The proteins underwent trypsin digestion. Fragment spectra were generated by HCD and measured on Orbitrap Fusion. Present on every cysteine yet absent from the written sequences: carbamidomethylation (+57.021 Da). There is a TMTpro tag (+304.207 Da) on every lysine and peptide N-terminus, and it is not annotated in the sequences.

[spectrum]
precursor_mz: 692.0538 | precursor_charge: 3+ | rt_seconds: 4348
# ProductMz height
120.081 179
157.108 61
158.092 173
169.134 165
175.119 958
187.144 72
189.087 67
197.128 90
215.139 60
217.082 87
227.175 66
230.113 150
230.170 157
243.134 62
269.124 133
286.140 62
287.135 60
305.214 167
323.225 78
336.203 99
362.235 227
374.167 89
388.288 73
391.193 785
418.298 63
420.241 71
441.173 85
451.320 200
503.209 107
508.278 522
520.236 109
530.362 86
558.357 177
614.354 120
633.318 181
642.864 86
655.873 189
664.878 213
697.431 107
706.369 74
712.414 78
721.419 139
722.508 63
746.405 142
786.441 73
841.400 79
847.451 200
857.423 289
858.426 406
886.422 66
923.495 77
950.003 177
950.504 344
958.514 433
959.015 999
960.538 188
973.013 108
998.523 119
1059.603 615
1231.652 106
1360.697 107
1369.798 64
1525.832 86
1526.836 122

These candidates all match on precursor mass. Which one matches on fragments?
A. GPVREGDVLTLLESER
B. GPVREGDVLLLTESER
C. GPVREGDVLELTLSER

Choice A (GPVREGDVLTLLESER). Counting the matched b and y ions gives 16 for A, 13 for B and 12 for C.

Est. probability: 99%
Fragment matches:
175.119: y1
391.193: y3
520.236: y4
633.318: y5
746.405: y6
847.451: y7
960.538: y8
1059.603: y9
1231.652: y11
1360.697: y12
362.235: b1
558.357: b3
508.278: b7^2+
614.354: b9^2+
664.878: b10^2+
721.419: b11^2+
157.108: y1-18
158.092: y1-17
287.135: y2-17
374.167: y3-17
503.209: y4-17
697.431: b4-17
998.523: b7-17
655.873: b10-18^2+
712.414: b11-18^2+
530.362: a3
169.134: int(PV-28)
187.144: int(LT-28)
189.087: int(ES-28)
197.128: int(PV)
215.139: int(LT)
217.082: int(ES)
227.175: int(LL)
243.134: int(LE)
305.214: intact tag